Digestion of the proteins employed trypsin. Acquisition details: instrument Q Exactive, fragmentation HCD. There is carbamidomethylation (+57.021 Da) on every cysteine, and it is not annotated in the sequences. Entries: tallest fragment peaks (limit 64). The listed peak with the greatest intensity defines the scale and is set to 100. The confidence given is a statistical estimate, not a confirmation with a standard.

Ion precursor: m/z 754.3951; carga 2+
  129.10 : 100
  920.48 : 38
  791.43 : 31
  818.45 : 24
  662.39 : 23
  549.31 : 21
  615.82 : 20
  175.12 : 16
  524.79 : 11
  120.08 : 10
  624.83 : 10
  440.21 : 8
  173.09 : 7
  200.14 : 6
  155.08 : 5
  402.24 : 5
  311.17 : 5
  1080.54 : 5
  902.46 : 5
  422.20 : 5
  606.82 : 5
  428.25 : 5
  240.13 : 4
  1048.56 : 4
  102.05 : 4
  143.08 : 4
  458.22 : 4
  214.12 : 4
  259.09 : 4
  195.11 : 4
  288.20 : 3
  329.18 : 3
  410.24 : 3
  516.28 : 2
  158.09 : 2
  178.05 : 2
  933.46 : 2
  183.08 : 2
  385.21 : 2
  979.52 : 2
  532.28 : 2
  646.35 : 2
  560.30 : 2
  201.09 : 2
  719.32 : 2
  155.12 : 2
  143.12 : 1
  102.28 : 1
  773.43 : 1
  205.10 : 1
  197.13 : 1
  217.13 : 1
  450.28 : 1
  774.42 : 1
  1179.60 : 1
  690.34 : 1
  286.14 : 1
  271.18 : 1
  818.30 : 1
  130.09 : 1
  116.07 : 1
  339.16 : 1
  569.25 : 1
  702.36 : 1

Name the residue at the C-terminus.
Arginine (R)

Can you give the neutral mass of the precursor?
M = (m/z − 1.00728) × 2 = 1506.776 Da.

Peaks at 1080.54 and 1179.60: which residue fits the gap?
The difference is 99.06, which corresponds to valine (V), residue mass 99.07.

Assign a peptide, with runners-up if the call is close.
  AEKVFDPATGAFVR, secure

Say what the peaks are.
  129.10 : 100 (unknown)
  920.48 : 38 (unknown)
  791.43 : 31 (unknown)
  818.45 : 24 (y(8)+)
  662.39 : 23 (unknown)
  549.31 : 21 (y(5)+)
  615.82 : 20 (unknown)
  175.12 : 16 (y(1)+)
  524.79 : 11 (unknown)
  120.08 : 10 (immonium F)
  624.83 : 10 (unknown)
  440.21 : 8 (unknown)
  173.09 : 7 (a(2)+)
  200.14 : 6 (unknown)
  155.08 : 5 (unknown)
  402.24 : 5 (unknown)
  311.17 : 5 (b(3)-H2O+)
  1080.54 : 5 (y(10)+)
  902.46 : 5 (unknown)
  422.20 : 5 (unknown)
  606.82 : 5 (unknown)
  428.25 : 5 (b(4)+)
  240.13 : 4 (unknown)
  1048.56 : 4 (unknown)
  102.05 : 4 (immonium E)
  143.08 : 4 (unknown)
  458.22 : 4 (unknown)
  214.12 : 4 (unknown)
  259.09 : 4 (unknown)
  195.11 : 4 (unknown)
  288.20 : 3 (unknown)
  329.18 : 3 (b(3)+)
  410.24 : 3 (b(4)-H2O+)
  516.28 : 2 (unknown)
  158.09 : 2 (y(1)-NH3+)
  178.05 : 2 (unknown)
  933.46 : 2 (unknown)
  183.08 : 2 (b(2)-H2O+)
  385.21 : 2 (unknown)
  979.52 : 2 (unknown)
  532.28 : 2 (y(5)-NH3+)
  646.35 : 2 (unknown)
  560.30 : 2 (unknown)
  201.09 : 2 (b(2)+)
  719.32 : 2 (unknown)
  155.12 : 2 (unknown)
  143.12 : 1 (unknown)
  102.28 : 1 (unknown)
  773.43 : 1 (unknown)
  205.10 : 1 (unknown)
  197.13 : 1 (unknown)
  217.13 : 1 (unknown)
  450.28 : 1 (unknown)
  774.42 : 1 (unknown)
  1179.60 : 1 (y(11)+)
  690.34 : 1 (b(6)+)
  286.14 : 1 (unknown)
  271.18 : 1 (unknown)
  818.30 : 1 (unknown)
  130.09 : 1 (unknown)
  116.07 : 1 (unknown)
  339.16 : 1 (unknown)
  569.25 : 1 (unknown)
  702.36 : 1 (unknown)

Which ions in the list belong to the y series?
y1, y5, y8, y10 and y11.